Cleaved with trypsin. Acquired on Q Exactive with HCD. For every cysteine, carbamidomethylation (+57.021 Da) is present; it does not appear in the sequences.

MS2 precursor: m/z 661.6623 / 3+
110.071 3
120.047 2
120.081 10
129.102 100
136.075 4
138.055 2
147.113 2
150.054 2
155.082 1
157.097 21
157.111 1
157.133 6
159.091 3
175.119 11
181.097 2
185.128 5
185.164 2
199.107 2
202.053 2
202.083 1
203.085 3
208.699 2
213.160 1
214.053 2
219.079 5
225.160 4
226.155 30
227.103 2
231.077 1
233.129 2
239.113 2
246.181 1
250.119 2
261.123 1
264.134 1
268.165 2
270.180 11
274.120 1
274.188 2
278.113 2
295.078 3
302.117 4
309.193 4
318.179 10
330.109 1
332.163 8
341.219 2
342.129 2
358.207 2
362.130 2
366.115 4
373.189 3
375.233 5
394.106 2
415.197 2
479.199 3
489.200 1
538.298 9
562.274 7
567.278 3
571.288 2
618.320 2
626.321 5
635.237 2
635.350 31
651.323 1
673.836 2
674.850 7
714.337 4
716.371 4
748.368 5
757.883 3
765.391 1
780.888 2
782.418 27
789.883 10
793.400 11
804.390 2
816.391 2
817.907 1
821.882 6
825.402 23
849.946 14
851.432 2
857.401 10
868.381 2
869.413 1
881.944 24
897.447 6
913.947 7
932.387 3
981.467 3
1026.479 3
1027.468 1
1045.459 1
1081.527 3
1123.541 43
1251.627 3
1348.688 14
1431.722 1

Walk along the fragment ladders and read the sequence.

The precursor has m/z 661.6623 and charge 3+, which gives a neutral mass of 1981.965 Da.

From a start of water plus a proton (19.018), the y ions read from the C-terminal end:
y1 175.119: +156.101 = R
y2 274.188: +99.069 = V
y3 375.233: +101.045 = T
y4 538.298: +163.065 = Y
y5 635.350: +97.052 = P
y6 782.418: +147.068 = F
y7 897.447: +115.029 = D
y8 1026.479: +129.032 = E
y9 1123.541: +97.062 = P
y10 1251.627: +128.086 = K
y11 1348.688: +97.061 = P
Taking the last y ion from MH+ leaves 634.28 = a stretch of undetermined residues

Stepping through the b ions from the N-terminus, beginning from a proton (1.007):
b? 157.097: +156.090 = perhaps R, or G + V (order unknown)
b? 270.180: +113.083 = L/I
b? 341.219: +71.039 = A

The complement of y 1348.688 lies 294.07 from b 341.219: maybe M(+15.99) + M(+15.99)

Sequence with mass gaps: {156.090}LA{294.07}PKPEDFPYTVR. Each L may be isoleucine.

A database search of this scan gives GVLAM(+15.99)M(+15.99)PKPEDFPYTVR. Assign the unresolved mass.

Gap 156.090 -> GV (156.090)
Gap 294.07 -> M(+15.99)M(+15.99) (294.071)
The peptide's calculated mass is 1981.964 Da.

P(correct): 99%
Assignments: F immonium at 120.081, a(2) at 129.102, Y immonium at 136.075, b(2) at 157.097, internal LA-CO at 157.133, y(1) at 175.119, internal LA at 185.128, internal VL-CO at 185.164, internal PE-CO at 199.107, internal VL at 213.160, internal AM(+15.99) at 219.079, internal PK at 226.155, internal PE at 227.103, internal PY-CO at 233.129, internal PY at 261.123, b(3) at 270.180, y(2) at 274.188, internal M(+15.99)M(+15.99) at 295.078, y(5)^2 at 318.179, internal LAM(+15.99) at 332.163, b(4) at 341.219, internal PED at 342.129, y(3)-NH3 at 358.207, internal AM(+15.99)M(+15.99) at 366.115, internal M(+15.99)PK at 373.189, y(3) at 375.233, internal LAM(+15.99)M(+15.99) at 479.199, internal PEDF at 489.200, y(4) at 538.298, y(9)^2 at 562.274, internal PKPED at 567.278, b(6)-CH4SO at 571.288, y(5)-NH3 at 618.320, y(10)^2 at 626.321, y(5) at 635.350, y(11)^2 at 674.850, b(7)-H2O at 714.337, y(12)-CH4SO^2 at 716.371, y(12)^2 at 748.368, y(6)-NH3 at 765.391, y(6) at 782.418, y(13)-CH4SO^2 at 789.883, y(13)^2 at 821.882, y(14)-CH4SO^2 at 825.402, y(14)^2 at 857.401, y(15)-CH4SO^2 at 881.944, y(7) at 897.447, y(15)^2 at 913.947, y(8) at 1026.479, y(9) at 1123.541, y(10) at 1251.627, y(11) at 1348.688, y(12)-CH4SO at 1431.722